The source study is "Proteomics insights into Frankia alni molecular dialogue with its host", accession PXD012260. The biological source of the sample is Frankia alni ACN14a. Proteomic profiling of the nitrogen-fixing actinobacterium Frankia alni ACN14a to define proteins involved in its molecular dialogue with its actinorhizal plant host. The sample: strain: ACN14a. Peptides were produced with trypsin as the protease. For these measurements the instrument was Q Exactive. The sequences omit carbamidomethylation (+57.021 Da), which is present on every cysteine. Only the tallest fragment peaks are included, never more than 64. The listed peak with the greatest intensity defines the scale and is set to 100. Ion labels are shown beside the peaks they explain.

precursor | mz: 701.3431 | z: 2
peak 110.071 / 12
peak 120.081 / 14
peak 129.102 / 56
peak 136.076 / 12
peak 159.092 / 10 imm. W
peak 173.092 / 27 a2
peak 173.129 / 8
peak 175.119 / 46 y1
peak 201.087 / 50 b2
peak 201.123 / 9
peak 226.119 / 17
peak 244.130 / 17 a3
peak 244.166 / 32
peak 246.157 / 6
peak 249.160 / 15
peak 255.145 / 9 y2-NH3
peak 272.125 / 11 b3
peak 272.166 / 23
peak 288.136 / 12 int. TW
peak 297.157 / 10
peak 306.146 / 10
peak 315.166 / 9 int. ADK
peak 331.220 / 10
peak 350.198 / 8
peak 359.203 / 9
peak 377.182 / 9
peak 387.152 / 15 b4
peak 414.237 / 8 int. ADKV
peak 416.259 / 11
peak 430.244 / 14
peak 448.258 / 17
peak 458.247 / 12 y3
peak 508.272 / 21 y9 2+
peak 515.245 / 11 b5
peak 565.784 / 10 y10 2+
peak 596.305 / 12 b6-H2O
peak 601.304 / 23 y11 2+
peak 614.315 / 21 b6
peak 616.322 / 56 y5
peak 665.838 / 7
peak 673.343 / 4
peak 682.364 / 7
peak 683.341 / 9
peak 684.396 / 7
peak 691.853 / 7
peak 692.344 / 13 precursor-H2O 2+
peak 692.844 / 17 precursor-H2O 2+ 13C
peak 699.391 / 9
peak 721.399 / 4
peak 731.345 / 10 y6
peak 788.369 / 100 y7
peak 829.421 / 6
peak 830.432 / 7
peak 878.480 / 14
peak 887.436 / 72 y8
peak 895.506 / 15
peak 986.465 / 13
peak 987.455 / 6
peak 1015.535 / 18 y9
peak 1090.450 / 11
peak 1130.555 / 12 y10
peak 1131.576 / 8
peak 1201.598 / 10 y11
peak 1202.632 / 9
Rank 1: AEADKVGDGTWPR (99%)
PTMs: none; Chemical formula: C60H92N18O21; Calculated mass: 1400.6684 Da; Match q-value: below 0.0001; Source protein: Glycine dehydrogenase (decarboxylating) (gcvP, Q0RBX3); Position in protein: 955-967; Species: Frankia alni; Measured neutral mass: 1400.672 Da; Order not shown by the fragments: A1-E2, G9-T10, W11-P12
Probably mixed in: ASFAEPVPAAERR (2+), giving b3 = 306.146; y2 = 331.220; b4 = 377.182; y6 = 699.391; y8 = 895.506